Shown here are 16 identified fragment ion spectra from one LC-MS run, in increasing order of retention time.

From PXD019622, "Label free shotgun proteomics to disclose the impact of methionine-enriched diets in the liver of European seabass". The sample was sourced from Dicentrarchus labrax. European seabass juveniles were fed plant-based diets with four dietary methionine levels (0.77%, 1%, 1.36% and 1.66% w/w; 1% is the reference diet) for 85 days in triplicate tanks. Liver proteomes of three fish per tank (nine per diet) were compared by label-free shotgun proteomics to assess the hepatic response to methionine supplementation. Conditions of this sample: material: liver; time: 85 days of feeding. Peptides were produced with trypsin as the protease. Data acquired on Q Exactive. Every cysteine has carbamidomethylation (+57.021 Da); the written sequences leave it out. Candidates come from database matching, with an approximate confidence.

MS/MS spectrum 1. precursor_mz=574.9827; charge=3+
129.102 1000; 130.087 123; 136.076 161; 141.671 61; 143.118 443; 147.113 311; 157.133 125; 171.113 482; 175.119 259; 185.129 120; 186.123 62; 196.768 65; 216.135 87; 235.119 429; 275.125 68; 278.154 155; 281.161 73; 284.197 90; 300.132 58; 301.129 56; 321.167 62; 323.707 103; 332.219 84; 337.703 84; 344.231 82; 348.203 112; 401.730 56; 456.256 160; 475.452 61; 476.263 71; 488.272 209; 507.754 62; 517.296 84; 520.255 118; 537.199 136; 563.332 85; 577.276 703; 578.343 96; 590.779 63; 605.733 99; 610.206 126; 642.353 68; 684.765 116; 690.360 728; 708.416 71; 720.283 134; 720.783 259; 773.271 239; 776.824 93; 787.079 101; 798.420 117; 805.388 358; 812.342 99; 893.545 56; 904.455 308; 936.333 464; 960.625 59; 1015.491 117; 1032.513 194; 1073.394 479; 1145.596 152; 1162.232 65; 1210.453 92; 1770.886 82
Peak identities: 147.113 [y1]; 278.154 [y2]; 520.255 [y5]; 577.276 [y6]; 690.360 [y7]; 805.388 [y8]; 904.455 [y9]; 1032.513 [y10]; 1145.596 [y11]; 216.135 [b2]; 344.231 [b3]; 578.343 [b5]; 517.296 [b9 2+]; 129.102 [y1-H2O]; 130.087 [y1-NH3]; 1015.491 [y10-NH3]; 507.754 [y10-H2O 2+]; 281.161 [b5-NH3 2+]; 337.703 [b6-NH3 2+]; 401.730 [b7-NH3 2+]; 300.132 [internal GGGQ]; 348.203 [internal PHI]; 476.263 [internal PHIQ]
First choice: KSKPHIQVDIGGGQMK
Estimated confidence: confident, 99%

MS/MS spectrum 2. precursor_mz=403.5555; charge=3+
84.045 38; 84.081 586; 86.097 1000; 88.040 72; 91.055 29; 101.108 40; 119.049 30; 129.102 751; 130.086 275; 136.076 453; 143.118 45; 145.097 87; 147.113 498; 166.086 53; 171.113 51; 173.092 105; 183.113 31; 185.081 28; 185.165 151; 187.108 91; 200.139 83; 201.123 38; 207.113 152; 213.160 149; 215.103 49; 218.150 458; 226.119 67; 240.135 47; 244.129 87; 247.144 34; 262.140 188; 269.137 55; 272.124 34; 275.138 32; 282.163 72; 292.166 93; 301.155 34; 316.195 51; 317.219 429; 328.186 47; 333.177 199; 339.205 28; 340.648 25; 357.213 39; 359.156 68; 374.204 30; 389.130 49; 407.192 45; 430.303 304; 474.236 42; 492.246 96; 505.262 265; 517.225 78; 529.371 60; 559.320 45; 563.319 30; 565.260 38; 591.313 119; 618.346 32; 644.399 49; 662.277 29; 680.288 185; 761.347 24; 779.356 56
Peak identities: 147.113 [y1]; 218.150 [y2]; 317.219 [y3]; 430.303 [y4]; 529.371 [y5]; 644.399 [y6]; 292.166 [b2]; 407.192 [b3]; 565.260 [b5]; 680.288 [b6]; 340.648 [b6 2+]; 779.356 [b7]; 129.102 [y1-H2O]; 130.086 [y1-NH3]; 200.139 [y2-H2O]; 201.123 [y2-NH3]; 275.138 [b2-NH3]; 662.277 [b6-H2O]; 761.347 [b7-H2O]; 143.118 [internal VA-CO]; 171.113 [internal VA]; 185.165 [internal VI-CO]; 187.108 [internal DV-CO]; 213.160 [internal VI]; 215.103 [internal DV]; 244.129 [internal KD]; 328.186 [internal DVI]; 389.130 [internal DSAD]; 84.081 [immonium K-NH3]; 86.097 [immonium L/I]; 88.040 [immonium D]; 101.108 [immonium K]; 136.076 [immonium Y]
First choice: YKDSADVIVAK
Estimated confidence: confident, 99%

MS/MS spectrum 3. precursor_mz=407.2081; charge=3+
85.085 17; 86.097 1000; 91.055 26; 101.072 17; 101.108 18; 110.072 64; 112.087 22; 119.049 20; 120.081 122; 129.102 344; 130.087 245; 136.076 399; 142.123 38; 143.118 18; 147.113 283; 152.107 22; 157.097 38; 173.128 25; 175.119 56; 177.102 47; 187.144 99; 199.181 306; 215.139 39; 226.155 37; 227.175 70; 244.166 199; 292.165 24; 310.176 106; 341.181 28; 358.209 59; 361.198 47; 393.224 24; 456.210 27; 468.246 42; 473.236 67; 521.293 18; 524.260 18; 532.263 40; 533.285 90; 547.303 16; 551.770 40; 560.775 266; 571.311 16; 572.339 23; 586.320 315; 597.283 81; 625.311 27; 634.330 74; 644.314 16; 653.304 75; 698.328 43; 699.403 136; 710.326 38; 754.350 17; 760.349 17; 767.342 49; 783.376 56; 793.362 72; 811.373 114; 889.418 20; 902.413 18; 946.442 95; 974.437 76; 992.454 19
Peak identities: 147.113 [y1]; 310.176 [y2]; 468.246 [y4]; 597.283 [y5]; 760.349 [y6]; 532.263 [y8 2+]; 560.775 [y9 2+]; 157.097 [b2]; 130.087 [y1-NH3]; 292.165 [y2-H2O]; 551.770 [y9-H2O 2+]; 129.102 [a2]; 361.198 [internal GFR]; 524.260 [internal GFRY]; 101.108 [immonium K]; 112.087 [immonium R-NH3]; 120.081 [immonium F]; 136.076 [immonium Y]
First choice: VGFRYEGTYK
Estimated confidence: confident, 99%

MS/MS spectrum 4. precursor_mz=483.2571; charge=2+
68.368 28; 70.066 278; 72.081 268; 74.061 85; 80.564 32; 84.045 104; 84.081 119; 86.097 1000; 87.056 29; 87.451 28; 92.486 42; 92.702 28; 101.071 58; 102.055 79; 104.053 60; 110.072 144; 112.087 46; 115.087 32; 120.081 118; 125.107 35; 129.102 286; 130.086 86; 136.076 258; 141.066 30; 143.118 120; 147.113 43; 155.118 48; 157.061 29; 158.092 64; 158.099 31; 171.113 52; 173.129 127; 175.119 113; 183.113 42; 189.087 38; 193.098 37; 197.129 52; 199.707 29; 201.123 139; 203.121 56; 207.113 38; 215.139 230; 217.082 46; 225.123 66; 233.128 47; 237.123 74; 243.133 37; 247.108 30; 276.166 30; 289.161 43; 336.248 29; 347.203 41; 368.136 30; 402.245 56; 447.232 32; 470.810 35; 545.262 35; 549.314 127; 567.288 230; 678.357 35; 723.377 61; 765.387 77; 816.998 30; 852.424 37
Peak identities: 175.119 [y1]; 289.161 [y2]; 402.245 [y3]; 549.314 [y4]; 678.357 [y5]; 765.387 [y6]; 852.424 [y7]; 201.123 [b2]; 158.092 [y1-NH3]; 183.113 [b2-H2O]; 173.129 [a2]; 84.045 [immonium E-H2O]; 86.097 [immonium L/I]; 87.056 [immonium N]; 102.055 [immonium E]; 112.087 [immonium R-NH3]; 120.081 [immonium F]
First choice: LSSEFINR
Estimated confidence: confident, 99%

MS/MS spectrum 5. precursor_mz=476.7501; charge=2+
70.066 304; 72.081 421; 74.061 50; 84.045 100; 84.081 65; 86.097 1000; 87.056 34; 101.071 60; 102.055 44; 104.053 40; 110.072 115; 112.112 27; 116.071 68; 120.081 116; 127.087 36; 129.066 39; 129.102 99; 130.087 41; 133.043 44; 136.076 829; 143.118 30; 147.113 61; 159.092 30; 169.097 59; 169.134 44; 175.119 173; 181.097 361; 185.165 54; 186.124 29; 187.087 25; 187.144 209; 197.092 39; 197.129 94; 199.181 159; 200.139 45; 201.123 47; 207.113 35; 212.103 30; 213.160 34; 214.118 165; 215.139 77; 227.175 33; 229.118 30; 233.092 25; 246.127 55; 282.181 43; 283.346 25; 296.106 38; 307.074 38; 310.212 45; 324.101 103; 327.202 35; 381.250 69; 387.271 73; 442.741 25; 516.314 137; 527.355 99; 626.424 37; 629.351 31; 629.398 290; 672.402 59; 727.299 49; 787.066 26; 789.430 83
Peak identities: 175.119 [y1]; 387.271 [y3]; 516.314 [y4]; 629.398 [y5]; 789.430 [y6]; 324.101 [b2]; 296.106 [a2]; 185.165 [internal LV-CO]; 213.160 [internal LV]; 72.081 [immonium V]; 84.045 [immonium E-H2O]; 86.097 [immonium L/I]; 102.055 [immonium E]; 133.043 [immonium C(cam)]; 136.076 [immonium Y]
First choice: YCLELVR
Estimated confidence: confident, 99%

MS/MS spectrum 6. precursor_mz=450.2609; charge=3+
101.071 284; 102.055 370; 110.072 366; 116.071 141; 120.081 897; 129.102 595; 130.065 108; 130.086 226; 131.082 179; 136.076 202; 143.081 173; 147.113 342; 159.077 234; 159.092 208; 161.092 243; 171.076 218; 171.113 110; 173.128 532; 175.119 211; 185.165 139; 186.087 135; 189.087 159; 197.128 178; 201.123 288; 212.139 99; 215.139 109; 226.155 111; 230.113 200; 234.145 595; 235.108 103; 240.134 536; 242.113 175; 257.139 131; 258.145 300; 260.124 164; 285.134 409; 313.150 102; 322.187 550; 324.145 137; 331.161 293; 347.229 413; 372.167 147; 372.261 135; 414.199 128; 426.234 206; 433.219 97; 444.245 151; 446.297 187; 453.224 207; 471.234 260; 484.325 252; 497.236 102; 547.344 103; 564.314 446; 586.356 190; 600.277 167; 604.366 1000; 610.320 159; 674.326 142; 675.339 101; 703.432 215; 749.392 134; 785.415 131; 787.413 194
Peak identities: 147.113 [y1]; 234.145 [y2]; 347.229 [y3]; 446.297 [y4]; 547.344 [y5]; 604.366 [y6]; 703.432 [y7]; 189.087 [b2]; 260.124 [b3]; 331.161 [b4]; 444.245 [b5]; 129.102 [y1-H2O]; 130.086 [y1-NH3]; 215.139 [y4-NH3 2+]; 586.356 [y6-H2O]; 171.076 [b2-H2O]; 242.113 [b3-H2O]; 313.150 [b4-H2O]; 426.234 [b5-H2O]; 161.092 [a2]; 230.113 [internal SAA]; 240.134 [internal TVG-H2O]; 258.145 [internal TVG]
First choice: TSAALTTVGTVISK
Estimated confidence: confident, 99%

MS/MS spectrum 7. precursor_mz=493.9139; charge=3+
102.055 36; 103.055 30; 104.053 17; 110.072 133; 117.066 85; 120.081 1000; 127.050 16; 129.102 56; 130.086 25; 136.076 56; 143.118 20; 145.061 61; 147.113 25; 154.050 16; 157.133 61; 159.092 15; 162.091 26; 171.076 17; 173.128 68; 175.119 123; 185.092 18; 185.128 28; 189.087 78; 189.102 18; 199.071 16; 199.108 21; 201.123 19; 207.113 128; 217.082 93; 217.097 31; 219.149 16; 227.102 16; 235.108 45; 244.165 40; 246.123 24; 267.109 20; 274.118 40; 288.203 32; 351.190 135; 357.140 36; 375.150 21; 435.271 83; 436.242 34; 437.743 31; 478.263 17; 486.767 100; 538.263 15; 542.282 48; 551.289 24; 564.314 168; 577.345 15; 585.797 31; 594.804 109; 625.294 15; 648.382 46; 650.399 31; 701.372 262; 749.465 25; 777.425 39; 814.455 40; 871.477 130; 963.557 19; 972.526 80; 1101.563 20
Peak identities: 175.119 [y1]; 288.203 [y2]; 435.271 [y3]; 564.314 [y4]; 701.372 [y5]; 351.190 [y5 2+]; 814.455 [y6]; 871.477 [y7]; 436.242 [y7 2+]; 972.526 [y8]; 486.767 [y8 2+]; 1101.563 [y9]; 551.289 [y9 2+]; 594.804 [y10 2+]; 145.061 [b2]; 542.282 [y9-H2O 2+]; 585.797 [y10-H2O 2+]; 127.050 [b2-H2O]; 274.118 [b3-H2O]; 117.066 [a2]; 189.087 [internal SE-CO]; 199.071 [internal SE-H2O]; 207.113 [internal SF-CO]; 217.082 [internal SE]; 217.097 [internal SF-H2O]; 235.108 [internal SF]; 267.109 [internal HE]; 375.150 [internal SETG]; 102.055 [immonium E]; 110.072 [immonium H]; 120.081 [immonium F]
First choice: GSFSETGIHEFLR
Estimated confidence: confident, 99%

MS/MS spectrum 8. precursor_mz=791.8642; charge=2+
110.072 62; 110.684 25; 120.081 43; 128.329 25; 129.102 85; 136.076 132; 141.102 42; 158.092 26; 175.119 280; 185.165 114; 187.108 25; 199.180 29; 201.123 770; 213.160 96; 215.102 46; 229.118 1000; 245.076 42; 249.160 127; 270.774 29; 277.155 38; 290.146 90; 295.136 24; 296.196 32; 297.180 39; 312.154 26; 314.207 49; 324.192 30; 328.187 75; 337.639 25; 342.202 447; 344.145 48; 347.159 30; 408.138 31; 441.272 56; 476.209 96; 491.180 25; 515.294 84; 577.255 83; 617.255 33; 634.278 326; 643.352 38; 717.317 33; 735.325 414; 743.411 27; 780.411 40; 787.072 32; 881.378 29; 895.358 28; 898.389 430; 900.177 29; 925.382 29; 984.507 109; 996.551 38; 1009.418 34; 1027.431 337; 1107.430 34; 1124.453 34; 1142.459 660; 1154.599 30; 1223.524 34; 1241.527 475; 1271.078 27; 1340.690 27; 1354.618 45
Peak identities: 175.119 [y1]; 290.146 [y2]; 476.209 [y4]; 577.255 [y5]; 634.278 [y6]; 735.325 [y7]; 898.389 [y8]; 1027.431 [y9]; 1142.459 [y10]; 1241.527 [y11]; 1354.618 [y12]; 229.118 [b2]; 342.202 [b3]; 441.272 [b4]; 158.092 [y1-NH3]; 617.255 [y6-NH3]; 717.317 [y7-H2O]; 1009.418 [y9-H2O]; 1124.453 [y10-H2O]; 1223.524 [y11-H2O]; 324.192 [b3-H2O]; 201.123 [a2]; 314.207 [a3]; 185.165 [internal IV-CO]; 187.108 [internal VD-CO]; 213.160 [internal IV]; 215.102 [internal VD]; 245.076 [internal DE]; 328.187 [internal IVD]; 344.145 [internal VDE]; 408.138 [internal DEY]; 136.076 [immonium Y]
First choice: DLIVDEYTGTGEDR
Estimated confidence: confident, 99%
Probable co-eluting peptide: LYESLEAETGQAVGFHQPGSVR, 3+, precursor 792.40. Ions: 277.155 [b2]; 515.294 [y5]; 643.352 [y6]; 780.411 [y7]; 984.507 [y9]; 1154.599 [y11]

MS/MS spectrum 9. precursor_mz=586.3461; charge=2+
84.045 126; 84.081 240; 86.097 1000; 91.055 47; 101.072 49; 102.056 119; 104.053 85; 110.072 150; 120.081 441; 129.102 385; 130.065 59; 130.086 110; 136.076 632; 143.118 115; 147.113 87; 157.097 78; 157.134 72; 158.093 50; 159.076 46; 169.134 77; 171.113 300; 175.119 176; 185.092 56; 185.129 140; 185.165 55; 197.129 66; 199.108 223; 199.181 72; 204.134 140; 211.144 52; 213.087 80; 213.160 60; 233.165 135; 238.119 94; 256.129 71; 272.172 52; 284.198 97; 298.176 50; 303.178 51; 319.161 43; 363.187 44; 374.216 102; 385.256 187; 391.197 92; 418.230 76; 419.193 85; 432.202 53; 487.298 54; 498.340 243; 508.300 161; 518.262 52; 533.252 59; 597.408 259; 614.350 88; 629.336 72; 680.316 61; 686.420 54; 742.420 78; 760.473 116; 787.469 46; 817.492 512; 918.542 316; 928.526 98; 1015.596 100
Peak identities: 175.119 [y1]; 385.256 [y3]; 498.340 [y4]; 597.408 [y5]; 760.473 [y6]; 817.492 [y7]; 918.542 [y8]; 1015.596 [y9]; 508.300 [y9 2+]; 157.097 [b2]; 158.093 [y1-NH3]; 129.102 [a2]; 159.076 [internal TG]; 169.134 [internal VP-CO]; 171.113 [internal PT-CO]; 185.165 [internal VL-CO]; 197.129 [internal VP]; 199.108 [internal PT]; 211.144 [internal LP]; 213.160 [internal VL]; 238.119 [internal PTG-H2O]; 256.129 [internal PTG]; 298.176 [internal VPT]; 419.193 [internal PTGY]; 518.262 [internal PTGYV]; 86.097 [immonium L/I]; 136.076 [immonium Y]
First choice: GVPTGYVLPIR
Estimated confidence: confident, 99%

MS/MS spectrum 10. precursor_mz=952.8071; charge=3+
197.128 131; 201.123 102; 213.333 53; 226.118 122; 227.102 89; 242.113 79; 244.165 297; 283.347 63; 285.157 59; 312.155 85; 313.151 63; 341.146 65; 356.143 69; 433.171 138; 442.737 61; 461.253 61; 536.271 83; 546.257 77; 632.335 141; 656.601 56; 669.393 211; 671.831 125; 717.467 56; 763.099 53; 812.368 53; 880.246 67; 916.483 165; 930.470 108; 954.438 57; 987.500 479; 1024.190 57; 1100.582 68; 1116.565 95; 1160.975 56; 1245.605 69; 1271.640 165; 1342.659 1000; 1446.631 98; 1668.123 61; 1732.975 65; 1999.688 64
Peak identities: 244.165 [y2]; 669.393 [y6]; 930.470 [y8]; 987.500 [y9]; 1100.582 [y10]; 1271.640 [y12]; 1342.659 [y27 2+]; 242.113 [b3-H2O]; 197.128 [internal PV]; 201.123 [internal SL]; 226.118 [internal PQ]; 285.157 [internal LGN]; 313.151 [internal PQS]
First choice: TASVSSNASPSEGTPVLGNIGCTPQSLPK
Estimated confidence: fairly confident, 90%

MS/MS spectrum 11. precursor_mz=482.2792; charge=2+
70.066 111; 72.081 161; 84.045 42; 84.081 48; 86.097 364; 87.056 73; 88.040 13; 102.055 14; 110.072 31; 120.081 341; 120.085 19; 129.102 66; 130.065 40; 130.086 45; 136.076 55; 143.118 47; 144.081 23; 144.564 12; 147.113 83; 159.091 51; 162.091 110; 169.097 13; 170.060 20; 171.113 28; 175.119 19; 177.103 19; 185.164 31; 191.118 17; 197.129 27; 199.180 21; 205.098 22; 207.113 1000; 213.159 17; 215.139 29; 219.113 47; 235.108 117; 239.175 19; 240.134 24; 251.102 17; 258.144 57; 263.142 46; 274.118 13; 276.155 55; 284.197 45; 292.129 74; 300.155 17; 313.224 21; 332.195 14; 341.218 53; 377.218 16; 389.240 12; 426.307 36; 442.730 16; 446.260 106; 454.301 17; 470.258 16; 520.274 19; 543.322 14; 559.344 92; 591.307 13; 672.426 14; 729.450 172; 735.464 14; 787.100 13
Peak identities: 147.113 [y1]; 276.155 [y2]; 389.240 [y3]; 446.260 [y4]; 559.344 [y5]; 672.426 [y6]; 729.450 [y7]; 235.108 [b2]; 292.129 [b3]; 129.102 [y1-H2O]; 130.086 [y1-NH3]; 258.144 [y2-H2O]; 274.118 [b3-H2O]; 207.113 [a2]; 143.118 [internal GL-CO]; 171.113 [internal GL]; 177.103 [internal FG-CO]; 205.098 [internal FG]; 284.197 [internal GLL]; 300.155 [internal GLE]; 341.218 [internal GLLG]; 84.045 [immonium E-H2O]; 84.081 [immonium K-NH3]; 86.097 [immonium L/I]; 102.055 [immonium E]; 120.081 [immonium F]
First choice: SFGLLGLEK
Estimated confidence: confident, 99%

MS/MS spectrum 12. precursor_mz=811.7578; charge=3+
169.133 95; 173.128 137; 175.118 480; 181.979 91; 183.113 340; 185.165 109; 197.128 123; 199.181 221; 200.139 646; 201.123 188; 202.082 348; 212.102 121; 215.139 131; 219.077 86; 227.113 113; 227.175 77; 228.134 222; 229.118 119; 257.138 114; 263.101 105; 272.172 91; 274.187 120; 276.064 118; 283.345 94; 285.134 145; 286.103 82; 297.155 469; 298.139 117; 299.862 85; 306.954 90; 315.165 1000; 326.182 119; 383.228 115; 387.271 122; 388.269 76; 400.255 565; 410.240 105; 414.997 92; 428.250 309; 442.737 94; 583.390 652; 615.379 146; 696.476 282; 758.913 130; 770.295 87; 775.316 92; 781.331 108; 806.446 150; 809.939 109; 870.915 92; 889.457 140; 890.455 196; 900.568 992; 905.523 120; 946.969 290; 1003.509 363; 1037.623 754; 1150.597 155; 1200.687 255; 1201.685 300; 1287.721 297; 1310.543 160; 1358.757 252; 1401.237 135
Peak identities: 175.118 [y1]; 274.187 [y2]; 387.271 [y3]; 583.390 [y5]; 696.476 [y6]; 900.568 [y8]; 1037.623 [y9]; 1200.687 [y10]; 1287.721 [y11]; 1358.757 [y12]; 758.913 [y14 2+]; 889.457 [y16 2+]; 946.969 [y17 2+]; 1003.509 [y18 2+]; 201.123 [b2]; 315.165 [b3]; 428.250 [b4]; 183.113 [b2-H2O]; 297.155 [b3-H2O]; 298.139 [b3-NH3]; 410.240 [b4-H2O]; 173.128 [a2]; 400.255 [a4]; 169.133 [internal PV-CO]; 197.128 [internal PV]; 199.181 [internal II-CO]; 200.139 [internal NI-CO]; 202.082 [internal SN]; 227.175 [internal II]; 228.134 [internal NI]; 229.118 [internal ID]; 276.064 [internal DC]; 1201.685 [y10 iso1]
First choice: LSNIIDCTGTASYHGFLPVLVR
Estimated confidence: confident, 99%

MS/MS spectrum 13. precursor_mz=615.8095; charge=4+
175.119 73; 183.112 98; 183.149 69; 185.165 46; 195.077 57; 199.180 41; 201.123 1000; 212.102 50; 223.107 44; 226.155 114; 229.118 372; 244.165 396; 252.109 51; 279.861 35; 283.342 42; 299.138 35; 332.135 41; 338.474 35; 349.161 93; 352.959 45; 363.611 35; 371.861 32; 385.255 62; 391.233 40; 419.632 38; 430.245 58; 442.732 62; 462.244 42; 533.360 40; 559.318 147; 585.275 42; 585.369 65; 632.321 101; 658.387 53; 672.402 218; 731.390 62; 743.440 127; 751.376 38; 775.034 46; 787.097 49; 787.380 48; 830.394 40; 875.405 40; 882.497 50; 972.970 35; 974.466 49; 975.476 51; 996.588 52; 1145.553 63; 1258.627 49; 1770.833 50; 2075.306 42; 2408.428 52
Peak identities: 244.165 [y2]; 430.245 [y3]; 632.321 [y5]; 731.390 [y6]; 1145.553 [y9]; 1258.627 [y10]; 229.118 [b2]; 226.155 [y2-H2O]; 201.123 [a2]; 212.102 [internal PN]; 252.109 [internal NH]; 349.161 [internal PNH]; 462.244 [internal PNHL]
First choice: DLVPNHLSYYLYNHVAMWPK
Estimated confidence: fairly confident, 90%

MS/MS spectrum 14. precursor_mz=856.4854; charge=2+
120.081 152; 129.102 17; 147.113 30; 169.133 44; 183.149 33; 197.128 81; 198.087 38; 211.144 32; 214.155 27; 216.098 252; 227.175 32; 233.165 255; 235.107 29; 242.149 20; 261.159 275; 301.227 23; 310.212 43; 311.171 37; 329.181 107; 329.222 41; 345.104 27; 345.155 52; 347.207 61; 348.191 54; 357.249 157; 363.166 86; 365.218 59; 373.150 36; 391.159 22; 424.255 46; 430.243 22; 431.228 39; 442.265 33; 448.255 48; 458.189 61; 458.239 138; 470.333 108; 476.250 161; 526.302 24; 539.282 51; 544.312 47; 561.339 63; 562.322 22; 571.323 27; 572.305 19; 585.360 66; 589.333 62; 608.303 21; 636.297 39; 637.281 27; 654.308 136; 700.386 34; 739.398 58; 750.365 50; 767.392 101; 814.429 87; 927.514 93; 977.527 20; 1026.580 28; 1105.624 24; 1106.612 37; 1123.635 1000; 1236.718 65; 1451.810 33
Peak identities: 147.113 [y1]; 357.249 [y3]; 470.333 [y4]; 585.360 [y5]; 700.386 [y6]; 814.429 [y7]; 927.514 [y8]; 1026.580 [y9]; 1123.635 [y10]; 562.322 [y10 2+]; 1236.718 [y11]; 1451.810 [y13]; 261.159 [b2]; 348.191 [b3]; 476.250 [b4]; 589.333 [b5]; 129.102 [y1-H2O]; 1105.624 [y10-H2O]; 1106.612 [y10-NH3]; 458.239 [b4-H2O]; 571.323 [b5-H2O]; 572.305 [b5-NH3]; 233.165 [a2]; 448.255 [a4]; 561.339 [a5]; 169.133 [internal PV-CO]; 183.149 [internal IP-CO]; 197.128 [internal PV]; 198.087 [internal SQ-H2O]; 211.144 [internal IP]; 214.155 [internal QI-CO]; 216.098 [internal SQ]; 235.107 [internal FS]; 242.149 [internal QI]; 310.212 [internal IPV]; 311.171 [internal SQI-H2O]; 329.181 [internal SQI]; 345.104 [internal NDD]; 345.155 [internal FSQ-H2O]; 363.166 [internal FSQ]; 424.255 [internal PVIN]; 458.189 [internal INDD]; 539.282 [internal PVIND]; 654.308 [internal PVINDD]; 120.081 [immonium F]
First choice: LFSQIPVINDDLPLK
Estimated confidence: confident, 99%

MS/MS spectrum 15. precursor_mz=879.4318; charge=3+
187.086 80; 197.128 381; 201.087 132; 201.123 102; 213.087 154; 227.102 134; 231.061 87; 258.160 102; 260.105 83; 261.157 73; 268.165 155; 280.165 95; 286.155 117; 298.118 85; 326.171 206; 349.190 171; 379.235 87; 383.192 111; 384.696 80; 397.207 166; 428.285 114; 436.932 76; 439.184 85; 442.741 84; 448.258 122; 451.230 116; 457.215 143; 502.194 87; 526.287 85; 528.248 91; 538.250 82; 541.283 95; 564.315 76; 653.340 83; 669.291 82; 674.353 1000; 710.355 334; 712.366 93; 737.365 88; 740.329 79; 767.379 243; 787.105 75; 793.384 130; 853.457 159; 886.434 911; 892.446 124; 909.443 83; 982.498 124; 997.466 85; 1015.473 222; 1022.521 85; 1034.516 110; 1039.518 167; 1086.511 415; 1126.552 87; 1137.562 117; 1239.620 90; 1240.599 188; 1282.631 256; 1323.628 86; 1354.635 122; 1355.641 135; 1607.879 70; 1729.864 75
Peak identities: 349.190 [y3]; 448.258 [y4]; 674.353 [y6]; 886.434 [y8]; 1015.473 [y9]; 1086.511 [y10]; 1282.631 [y12]; 286.155 [b2]; 457.215 [b4]; 653.340 [b6]; 853.457 [b8]; 982.498 [b9]; 1239.620 [b11]; 1354.635 [b12]; 201.123 [y2-NH3]; 997.466 [y9-H2O]; 737.365 [b7-NH3]; 258.160 [a2]; 197.128 [internal PV]; 201.087 [internal AE]; 213.087 [internal DP]; 227.102 [internal EP]; 268.165 [internal PVA]; 326.171 [internal PEV]; 383.192 [internal ADPV]; 397.207 [internal PVAE]; 439.184 [internal EPDP]; 502.194 [internal EWAD]; 526.287 [internal PVTVE]; 528.248 [internal PEVMA]; 538.250 [internal PDPEV]; 669.291 [internal PDPEVM]; 712.366 [internal PVTVEW]; 1355.641 [b12 iso1]
First choice: VWGNPVTVEWADPVAEPDPEVMAK
Estimated confidence: confident, 99%

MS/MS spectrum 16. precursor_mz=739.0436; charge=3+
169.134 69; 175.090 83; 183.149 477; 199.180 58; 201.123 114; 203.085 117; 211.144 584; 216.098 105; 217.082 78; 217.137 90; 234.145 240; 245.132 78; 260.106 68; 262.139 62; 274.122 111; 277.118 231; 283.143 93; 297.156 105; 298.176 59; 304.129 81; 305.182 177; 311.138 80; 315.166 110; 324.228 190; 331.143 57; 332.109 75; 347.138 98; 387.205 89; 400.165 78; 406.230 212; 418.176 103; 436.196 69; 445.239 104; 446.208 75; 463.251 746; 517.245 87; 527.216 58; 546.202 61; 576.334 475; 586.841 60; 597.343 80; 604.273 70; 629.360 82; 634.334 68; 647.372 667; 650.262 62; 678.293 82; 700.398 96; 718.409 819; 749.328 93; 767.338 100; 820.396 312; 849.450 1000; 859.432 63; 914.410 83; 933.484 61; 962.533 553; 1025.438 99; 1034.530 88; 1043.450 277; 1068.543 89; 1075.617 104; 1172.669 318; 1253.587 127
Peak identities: 234.145 [y2]; 305.182 [y3]; 406.230 [y4]; 463.251 [y5]; 576.334 [y6]; 647.372 [y7]; 718.409 [y8]; 849.450 [y9]; 962.533 [y10]; 1075.617 [y11]; 1172.669 [y12]; 586.841 [y12 2+]; 315.166 [b3]; 446.208 [b4]; 517.245 [b5]; 604.273 [b6]; 767.338 [b7]; 914.410 [b8]; 1043.450 [b9]; 1253.587 [b11]; 445.239 [y5-H2O]; 629.360 [y7-H2O]; 700.398 [y8-H2O]; 297.156 [b3-H2O]; 749.328 [b7-H2O]; 1025.438 [b9-H2O]; 175.090 [internal MA-CO]; 183.149 [internal PL-CO]; 203.085 [internal MA]; 211.144 [internal PL]; 216.098 [internal SQ]; 217.137 [internal IM-CO]; 245.132 [internal IM]; 260.106 [internal QM]; 274.122 [internal MAA]; 277.118 [internal FE]; 283.143 [internal YF-CO]; 311.138 [internal YF]; 324.228 [internal PLI]; 331.143 [internal QMA]; 347.138 [internal SQM]; 387.205 [internal IMAA]; 418.176 [internal SQMA]; 527.216 [internal SYFE]; 597.343 [internal PLIMAA]
First choice: VSQMASYFEPLIMAAIGTASK
Estimated confidence: confident, 99%